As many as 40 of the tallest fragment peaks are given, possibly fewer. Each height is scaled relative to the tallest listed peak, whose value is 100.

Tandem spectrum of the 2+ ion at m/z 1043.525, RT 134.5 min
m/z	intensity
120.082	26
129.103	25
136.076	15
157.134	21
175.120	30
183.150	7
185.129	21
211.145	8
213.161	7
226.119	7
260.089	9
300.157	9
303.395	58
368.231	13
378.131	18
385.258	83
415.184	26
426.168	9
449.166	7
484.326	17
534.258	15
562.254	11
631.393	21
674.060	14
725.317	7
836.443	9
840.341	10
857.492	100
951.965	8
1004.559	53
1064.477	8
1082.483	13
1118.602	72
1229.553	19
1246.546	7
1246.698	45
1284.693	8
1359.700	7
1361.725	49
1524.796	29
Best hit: ALDDFYDKNFPEFVPLR (prob. 99%)
PTMs: none | Molecular formula: C99H140N22O28 | Calculated monoisotopic mass: 2085.0207 Da | Matched intensity: 82% | From protein: V-type proton ATPase catalytic subunit A isoform 2 (Vha68-2, Q27331) | Protein's organism: Drosophila melanogaster | Neutral mass: 2085.035 Da | Order not fixed by the main ion series: A1-L2, P11-E12, P15-L16
Matched peaks: 120.082 [imm F], 136.076 [imm Y], 157.134 [a2], 175.120 [y1], 183.150 [int PL-CO], 185.129 [b2], 211.145 [int PL], 300.157 [b3], 368.231 [y3-NH3], 378.131 [int DDF], 385.258 [y3], 415.184 [b4], 426.168 [int DFY], 484.326 [y4], 534.258 [a5], 562.254 [b5], 631.393 [y5], 725.317 [b6], 840.341 [b7], 857.492 [y7], 1004.559 [y8], 1064.477 [b9-H2O], 1082.483 [b9], 1118.602 [y9], 1229.553 [b10], 1246.698 [y10], 1361.725 [y11], 1524.796 [y12]

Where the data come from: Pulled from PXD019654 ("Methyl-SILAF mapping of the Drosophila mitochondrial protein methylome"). The sample originates from Drosophila melanogaster. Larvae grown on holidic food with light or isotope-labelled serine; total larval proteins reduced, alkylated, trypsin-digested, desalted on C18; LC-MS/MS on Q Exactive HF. Proteins were cut into peptides with trypsin. Fragment ions were generated by HCD.